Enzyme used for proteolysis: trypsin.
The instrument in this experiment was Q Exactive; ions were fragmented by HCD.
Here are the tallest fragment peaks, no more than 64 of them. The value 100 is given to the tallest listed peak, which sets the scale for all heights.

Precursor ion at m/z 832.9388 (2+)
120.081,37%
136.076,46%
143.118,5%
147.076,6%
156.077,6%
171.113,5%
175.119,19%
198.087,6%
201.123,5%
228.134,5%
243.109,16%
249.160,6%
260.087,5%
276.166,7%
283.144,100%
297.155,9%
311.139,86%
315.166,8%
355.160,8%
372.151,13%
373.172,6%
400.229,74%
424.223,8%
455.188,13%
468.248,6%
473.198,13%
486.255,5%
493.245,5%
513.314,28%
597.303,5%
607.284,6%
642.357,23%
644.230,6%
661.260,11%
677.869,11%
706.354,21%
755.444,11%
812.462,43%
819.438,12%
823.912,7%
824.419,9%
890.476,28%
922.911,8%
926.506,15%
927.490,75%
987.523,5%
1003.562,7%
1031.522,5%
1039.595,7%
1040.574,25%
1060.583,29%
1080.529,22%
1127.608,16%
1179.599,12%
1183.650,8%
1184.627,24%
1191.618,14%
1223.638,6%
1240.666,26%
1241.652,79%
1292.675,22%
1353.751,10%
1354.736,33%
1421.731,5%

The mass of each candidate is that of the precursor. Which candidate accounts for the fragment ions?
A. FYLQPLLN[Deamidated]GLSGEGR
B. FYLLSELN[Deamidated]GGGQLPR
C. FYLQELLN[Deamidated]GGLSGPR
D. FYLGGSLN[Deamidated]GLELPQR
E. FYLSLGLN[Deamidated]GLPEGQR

Answer: D (FYLGGSLN[Deamidated]GLELPQR).

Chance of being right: 0.99
Peaks accounted for: 120.081 imm(F); 136.076 imm(Y); 143.118 internal-LG-CO; 171.113 internal-LG; 175.119 y1+; 201.123 internal-SL; 228.134 internal-LGG; 283.144 a2+; 311.139 b2+; 315.166 internal-LGGS; 373.172 internal-GSLN[Deamidated]; 400.229 y3+; 424.223 b3+; 468.248 internal-ELPQ; 513.314 y4+; 607.284 b6-H2O+; 642.357 y5+; 677.869 y13++; 755.444 y6+; 812.462 y7+; 824.419 precursor-NH3++; 927.490 y8+; 1040.574 y9+; 1127.608 y10+; 1184.627 y11+; 1223.638 y12-H2O+; 1241.652 y12+; 1354.736 y13+